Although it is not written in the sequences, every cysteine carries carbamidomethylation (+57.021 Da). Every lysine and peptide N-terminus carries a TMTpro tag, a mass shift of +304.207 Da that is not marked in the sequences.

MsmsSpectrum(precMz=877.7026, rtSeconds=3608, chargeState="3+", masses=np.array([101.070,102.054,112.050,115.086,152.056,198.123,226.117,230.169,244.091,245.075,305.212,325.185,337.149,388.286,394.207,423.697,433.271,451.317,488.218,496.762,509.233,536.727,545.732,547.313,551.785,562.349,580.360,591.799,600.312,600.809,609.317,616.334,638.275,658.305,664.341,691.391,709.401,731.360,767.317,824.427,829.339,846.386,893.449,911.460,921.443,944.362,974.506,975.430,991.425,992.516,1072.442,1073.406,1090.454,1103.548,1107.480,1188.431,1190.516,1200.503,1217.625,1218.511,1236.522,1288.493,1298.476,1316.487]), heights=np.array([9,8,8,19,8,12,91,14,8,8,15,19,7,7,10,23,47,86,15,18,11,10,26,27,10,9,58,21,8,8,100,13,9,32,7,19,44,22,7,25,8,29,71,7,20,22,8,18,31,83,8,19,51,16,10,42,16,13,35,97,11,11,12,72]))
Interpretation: QNS(+79.97)DDEDQPQVS(+79.97)DEEK (confident, 99%)
Chemical formula: C88[13C]14H163N23[15N]4O49P2; Calculated monoisotopic mass: 2630.0919 Da; Error: -2.3 ppm; Matched intensity: 79%; Bond coverage: 12 of 15; Measured neutral mass: 2630.086 Da
Marked peaks: y1 at 451.32; y2 at 580.36; y3 at 709.40; y4 at 824.43; y5 at 991.43; y8²⁺ at 658.31; b1 at 433.27; b2 at 547.31; b4 at 829.34; b5 at 944.36; b6 at 1073.41; b7 at 1188.43; b8 at 1316.49; y2-H2O at 562.35; y3-H2O at 691.39; y5-H3PO4 at 893.45; y6-H3PO4 at 992.52; y6-H3PO4²⁺ at 496.76; y8-H3PO4 at 1217.63; y8-H3PO4²⁺ at 609.32; b3-H3PO4 at 616.33; b4-H3PO4 at 731.36; b5-H3PO4 at 846.39; b6-H3PO4 at 975.43; b7-H3PO4 at 1090.45; b8-H3PO4 at 1218.51; b8-H2O at 1298.48; a8 at 1288.49; int QP-CO at 198.12; int QP at 226.12; int DQ at 244.09; int DE at 245.08; int PQV at 325.19; Q immonium at 101.07; E immonium at 102.05; whole tag at 305.21

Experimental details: Sample conditions: fraction: 1. Protease for the digest: trypsin. Precursor fragmentation: HCD.